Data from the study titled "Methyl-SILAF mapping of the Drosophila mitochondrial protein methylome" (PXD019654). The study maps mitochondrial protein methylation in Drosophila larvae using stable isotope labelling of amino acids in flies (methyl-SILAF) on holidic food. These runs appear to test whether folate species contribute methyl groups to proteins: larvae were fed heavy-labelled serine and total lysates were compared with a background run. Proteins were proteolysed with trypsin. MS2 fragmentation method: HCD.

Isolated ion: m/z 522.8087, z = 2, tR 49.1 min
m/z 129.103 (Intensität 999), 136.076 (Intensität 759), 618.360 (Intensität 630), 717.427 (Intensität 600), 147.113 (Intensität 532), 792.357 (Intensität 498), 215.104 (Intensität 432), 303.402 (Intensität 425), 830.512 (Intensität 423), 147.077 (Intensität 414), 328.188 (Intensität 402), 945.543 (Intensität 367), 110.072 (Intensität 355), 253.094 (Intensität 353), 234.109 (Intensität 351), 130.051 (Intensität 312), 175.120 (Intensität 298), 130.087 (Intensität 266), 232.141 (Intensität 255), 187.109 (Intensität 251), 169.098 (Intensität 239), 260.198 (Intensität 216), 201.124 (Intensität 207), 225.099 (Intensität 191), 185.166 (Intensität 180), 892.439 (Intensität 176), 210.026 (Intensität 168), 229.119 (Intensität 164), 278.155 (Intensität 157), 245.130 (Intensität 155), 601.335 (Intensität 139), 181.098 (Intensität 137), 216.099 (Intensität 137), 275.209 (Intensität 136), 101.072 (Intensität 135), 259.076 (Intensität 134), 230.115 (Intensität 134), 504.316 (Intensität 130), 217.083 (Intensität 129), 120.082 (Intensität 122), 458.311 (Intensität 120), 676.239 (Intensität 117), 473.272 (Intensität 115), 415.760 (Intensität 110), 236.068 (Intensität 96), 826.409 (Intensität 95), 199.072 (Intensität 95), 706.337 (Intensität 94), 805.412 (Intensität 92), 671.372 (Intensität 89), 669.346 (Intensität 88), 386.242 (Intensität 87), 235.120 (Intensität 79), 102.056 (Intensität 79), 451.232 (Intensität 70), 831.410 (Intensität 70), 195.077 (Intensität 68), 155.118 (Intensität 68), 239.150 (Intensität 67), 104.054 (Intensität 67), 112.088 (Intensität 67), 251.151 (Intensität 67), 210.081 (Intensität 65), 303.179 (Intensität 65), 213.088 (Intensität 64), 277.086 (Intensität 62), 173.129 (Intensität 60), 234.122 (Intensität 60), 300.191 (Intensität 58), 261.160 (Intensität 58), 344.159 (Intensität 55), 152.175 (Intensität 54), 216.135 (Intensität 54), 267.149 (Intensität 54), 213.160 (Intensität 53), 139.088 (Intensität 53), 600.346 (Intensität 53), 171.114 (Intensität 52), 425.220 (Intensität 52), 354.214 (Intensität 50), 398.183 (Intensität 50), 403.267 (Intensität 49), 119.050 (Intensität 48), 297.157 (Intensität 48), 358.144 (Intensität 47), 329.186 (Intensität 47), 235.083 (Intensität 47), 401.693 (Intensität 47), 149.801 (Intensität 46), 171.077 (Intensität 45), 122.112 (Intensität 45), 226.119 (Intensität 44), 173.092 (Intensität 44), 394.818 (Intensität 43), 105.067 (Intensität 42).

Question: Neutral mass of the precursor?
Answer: 1043.603 Da [(m/z − 1.00728) × 2].

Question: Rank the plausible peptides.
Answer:
1) VDLVNTQKK (very high)

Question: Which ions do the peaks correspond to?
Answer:
mz,ion
147.113,y1
275.209,y2
403.267,y3
504.316,y4
618.360,y5
717.427,y6
830.512,y7
415.760,y7++
945.543,y8
473.272,y8++
215.104,b2
328.188,b3
129.103,y1-H2O
130.087,y1-NH3
386.242,y3-NH3
600.346,y5-H2O
601.335,y5-NH3
187.109,a2
300.191,a3
344.159,internal NTQ
101.072,Imm-Q